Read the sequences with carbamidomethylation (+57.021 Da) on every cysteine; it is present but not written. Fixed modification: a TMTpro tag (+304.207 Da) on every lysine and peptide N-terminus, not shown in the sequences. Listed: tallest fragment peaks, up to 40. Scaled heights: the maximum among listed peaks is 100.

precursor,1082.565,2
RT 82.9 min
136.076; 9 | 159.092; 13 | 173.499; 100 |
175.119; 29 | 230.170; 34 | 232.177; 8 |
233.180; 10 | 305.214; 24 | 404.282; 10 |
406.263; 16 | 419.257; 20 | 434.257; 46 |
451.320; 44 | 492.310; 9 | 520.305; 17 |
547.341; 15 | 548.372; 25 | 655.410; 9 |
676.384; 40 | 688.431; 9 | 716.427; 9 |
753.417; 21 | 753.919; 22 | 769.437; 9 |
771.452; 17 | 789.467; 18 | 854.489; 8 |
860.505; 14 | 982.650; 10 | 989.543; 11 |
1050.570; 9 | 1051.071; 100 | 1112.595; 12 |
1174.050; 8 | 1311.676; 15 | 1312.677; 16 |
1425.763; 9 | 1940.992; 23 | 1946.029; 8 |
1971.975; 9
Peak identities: 175.119 -> y1 +R, 771.452 -> y7, 434.257 -> b1 +E, 547.341 -> b2 +I, 676.384 -> b3 +E, 789.467 -> b4 +I, 860.505 -> b5 +A, 989.543 -> b6 +E, 854.489 -> y8-CH4SO, 1311.676 -> y12-CH4SO, 406.263 -> a1, 1050.570 -> p-CH4SO^2+, 305.214 -> cleaved tag, 1312.677 -> y12-CH4SO M+1
ID: EIEIAEQEM(+15.99)PALMALR, 90%; else EIEIAEQEMPALM(+15.99)ALR, 10%
PTMs: oxidation on M9 | Monoisotopic mass: 2163.1240 Da | Matched intensity: 33% | Backbone bonds with an ion: 8 of 15 | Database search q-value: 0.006 | Protein match: Adenosylhomocysteinase-like 2 (Ahcyl2, A0A8I6ABA9) | Location: 238-253 | Species: Rattus norvegicus | Measured neutral mass: 2163.115 Da | Order taken from the database: Q7-M9, P10-L15

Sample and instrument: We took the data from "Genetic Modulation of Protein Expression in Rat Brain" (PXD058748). Sample species: Rattus norvegicus. Conditions of this sample: material: whole brain. Cleavage enzyme: trypsin. Fragmentation by HCD; spectra measured on Orbitrap Fusion.